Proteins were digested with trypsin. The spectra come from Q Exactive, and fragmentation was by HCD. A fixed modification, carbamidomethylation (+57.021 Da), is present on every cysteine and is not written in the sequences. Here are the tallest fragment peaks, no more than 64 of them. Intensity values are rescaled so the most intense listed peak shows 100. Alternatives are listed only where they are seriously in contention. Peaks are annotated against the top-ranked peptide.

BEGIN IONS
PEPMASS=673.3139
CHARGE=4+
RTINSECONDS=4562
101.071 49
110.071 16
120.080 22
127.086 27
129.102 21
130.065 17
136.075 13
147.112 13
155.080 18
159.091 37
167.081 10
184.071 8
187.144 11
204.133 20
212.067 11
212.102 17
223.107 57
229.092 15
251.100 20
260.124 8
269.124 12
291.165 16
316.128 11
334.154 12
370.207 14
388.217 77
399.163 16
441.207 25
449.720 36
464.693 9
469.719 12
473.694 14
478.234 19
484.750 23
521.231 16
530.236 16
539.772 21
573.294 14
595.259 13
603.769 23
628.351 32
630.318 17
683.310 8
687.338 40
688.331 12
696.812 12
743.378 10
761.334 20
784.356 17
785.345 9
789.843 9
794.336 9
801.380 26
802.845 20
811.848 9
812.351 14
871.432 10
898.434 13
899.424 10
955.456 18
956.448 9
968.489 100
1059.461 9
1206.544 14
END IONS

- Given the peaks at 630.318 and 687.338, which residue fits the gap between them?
  Observed 57.020, residue mass 57.021, matched to glycine (G).

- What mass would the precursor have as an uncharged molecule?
  Take the m/z, subtract 1.00728, multiply what remains by 4, and you get 2689.226 Da.

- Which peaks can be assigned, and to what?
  [(388.217, "y4"), (101.071, "imm Q"), (687.338, "y8"), (159.091, "imm W"), (449.720, "y10^2+"), (127.086, "int GP-CO"), (801.380, "y9"), (441.207, "y10-NH3^2+"), (603.769, "b12^2+"), (120.080, "imm F"), (129.102, "y1-H2O"), (204.133, "y2"), (802.845, "b15-H2O^2+"), (761.334, "b14^2+"), (478.234, "y11^2+"), (155.080, "int GP"), (955.456, "y11"), (212.102, "int PN"), (630.318, "y7"), (784.356, "y9-NH3"), (530.236, "b11^2+"), (291.165, "y3"), (110.071, "imm H"), (521.231, "b11-H2O^2+"), (229.092, "b2"), (812.351, "b15^2+ M+1"), (1206.544, "b12"), (370.207, "y4-H2O"), (473.694, "b10^2+"), (573.294, "y6"), (147.112, "y1"), (898.434, "y10"), (595.259, "b12-NH3^2+"), (696.812, "b13^2+"), (334.154, "int FW"), (269.124, "int GPN"), (469.719, "y11-NH3^2+"), (316.128, "b10^3+"), (212.067, "b2-NH3"), (811.848, "b15^2+"), (464.693, "b10-H2O^2+"), (1059.461, "b11")]

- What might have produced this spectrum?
  NNGGGHANHSLFWETIGPNGGGQPSGK
How sure: 0.99

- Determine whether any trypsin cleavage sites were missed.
  Zero.

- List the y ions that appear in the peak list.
  y1, y2, y3, y4, y6, y7, y8, y9, y10 and y11.

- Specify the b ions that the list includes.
  b2, b10, b11, b12, b13, b14 and b15.

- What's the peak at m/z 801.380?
  The ion y9 gives the peak at m/z 801.380; it corresponds to the last 9 residues (NGGGQPSGK), charge 1+.